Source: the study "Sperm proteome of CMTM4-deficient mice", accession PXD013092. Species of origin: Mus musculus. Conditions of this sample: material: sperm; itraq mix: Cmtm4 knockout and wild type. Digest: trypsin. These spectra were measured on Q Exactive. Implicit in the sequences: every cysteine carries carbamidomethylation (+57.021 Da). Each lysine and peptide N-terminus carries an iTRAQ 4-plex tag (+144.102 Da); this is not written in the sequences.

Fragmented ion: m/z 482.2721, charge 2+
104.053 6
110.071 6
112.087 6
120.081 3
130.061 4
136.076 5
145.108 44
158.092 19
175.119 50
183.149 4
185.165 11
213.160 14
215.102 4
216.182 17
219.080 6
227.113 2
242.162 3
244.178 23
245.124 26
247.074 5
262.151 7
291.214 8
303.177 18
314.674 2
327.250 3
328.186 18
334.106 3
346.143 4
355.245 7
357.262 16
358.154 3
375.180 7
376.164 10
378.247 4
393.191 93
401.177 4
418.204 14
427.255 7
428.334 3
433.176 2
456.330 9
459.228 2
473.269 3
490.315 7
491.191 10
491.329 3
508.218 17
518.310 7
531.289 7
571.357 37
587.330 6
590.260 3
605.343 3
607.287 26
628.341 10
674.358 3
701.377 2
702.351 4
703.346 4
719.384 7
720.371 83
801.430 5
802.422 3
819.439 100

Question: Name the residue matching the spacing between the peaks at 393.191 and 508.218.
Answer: The spacing comes out at 115.027. That corresponds to aspartate (D), residue mass 115.027.

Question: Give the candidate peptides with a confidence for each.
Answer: VLVDMSR
Chance of being right: 0.99

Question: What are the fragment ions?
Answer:
175.12 y1
262.15 y2
393.19 y3
508.22 y4
607.29 y5
720.37 y6
244.18 b1
357.26 b2
456.33 b3
571.36 b4
158.09 y1-NH3
245.12 y2-NH3
375.18 y3-H2O
376.16 y3-NH3
491.19 y4-NH3
590.26 y5-NH3
703.35 y6-NH3
216.18 a1
428.33 a3
473.27 p-H2O 2+
185.17 internal LV-CO
213.16 internal LV
215.10 internal VD
219.08 internal MS
247.07 internal DM
328.19 internal LVD
334.11 internal DMS
346.14 internal VDM
433.18 internal VDMS
459.23 internal LVDM
104.05 immonium M
112.09 immonium R-NH3
145.11 tag ion